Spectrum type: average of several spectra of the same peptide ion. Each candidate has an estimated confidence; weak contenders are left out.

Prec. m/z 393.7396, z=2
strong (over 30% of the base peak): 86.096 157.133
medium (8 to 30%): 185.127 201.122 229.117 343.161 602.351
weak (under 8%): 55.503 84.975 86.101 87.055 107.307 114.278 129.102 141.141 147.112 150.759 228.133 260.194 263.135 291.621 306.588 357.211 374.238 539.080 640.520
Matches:
1) IAEVNIK	50%
2) LAEVNLK	50%
Interpreted peaks under the best match:
- 147.112: y1
- 260.194: y2
- 374.238: y3
- 602.351: y5
- 185.127: b2
- 129.102: y1-H2O
- 357.211: y3-NH3
- 157.133: a2
- 201.122: int(EV-CO)
- 228.133: int(NI)
- 229.117: int(EV)
- 343.161: int(EVN)
- 86.096: imm L/I
- 87.055: imm N

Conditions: Sample species: Mus musculus. Fragment ions were generated by HCD.